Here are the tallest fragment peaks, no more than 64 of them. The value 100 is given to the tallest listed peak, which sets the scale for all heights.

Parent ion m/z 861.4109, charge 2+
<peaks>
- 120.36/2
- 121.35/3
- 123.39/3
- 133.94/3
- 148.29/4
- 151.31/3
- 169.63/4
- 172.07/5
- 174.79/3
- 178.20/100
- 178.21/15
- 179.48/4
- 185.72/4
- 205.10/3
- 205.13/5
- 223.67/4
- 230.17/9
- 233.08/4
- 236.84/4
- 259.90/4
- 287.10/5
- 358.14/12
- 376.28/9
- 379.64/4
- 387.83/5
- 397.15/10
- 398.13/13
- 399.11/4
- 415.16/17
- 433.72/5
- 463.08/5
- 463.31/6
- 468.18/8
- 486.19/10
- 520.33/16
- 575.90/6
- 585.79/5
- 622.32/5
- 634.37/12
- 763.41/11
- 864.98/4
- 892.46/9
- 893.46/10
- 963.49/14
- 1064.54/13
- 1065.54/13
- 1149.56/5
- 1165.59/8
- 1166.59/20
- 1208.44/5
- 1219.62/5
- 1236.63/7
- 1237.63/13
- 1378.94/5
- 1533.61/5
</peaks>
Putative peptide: (ac)-SGNGGAATTAEENGSK(tmt), almost certain, 99%
Mods: acetylation on the N-terminus and a TMT 6/10/11-plex tag on K16
Mass error: +0.3 ppm
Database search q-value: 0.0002
Protein match: Porphobilinogen deaminase (Hmbs, P22907)
Residues: 2-17
Species: Mus musculus
Order not fixed by the main ion series: S1-G4
Annotated peaks: tag ion 230.17 | b4 358.14 | y1 376.28 | b5-H2O 397.15 | b5-NH3 398.13 | b5 415.16 | y2 463.31 | b6-H2O 468.18 | b6 486.19 | y3 520.33 | y4 634.37 | y5 763.41 | y6 892.46 | y7 963.49 | y8 1064.54 | y8 isotope 1065.54 | y9 1165.59 | y10 1236.63

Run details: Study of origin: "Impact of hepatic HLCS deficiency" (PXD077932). The sample was sourced from Mus musculus. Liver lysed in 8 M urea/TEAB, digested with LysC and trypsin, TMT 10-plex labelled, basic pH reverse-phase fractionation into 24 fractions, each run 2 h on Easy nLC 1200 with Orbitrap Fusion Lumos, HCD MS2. Sample conditions: run type: fraction series; material: liver; genotype: Hlcs floxed; time: 24 h fasted; tmt mix: eGFP-injected control and iCre-injected Hlcs liver knockout; fraction: 11. The proteins underwent trypsin digestion. The fragmentation method was HCD, and the measurements were made on Orbitrap Fusion Lumos.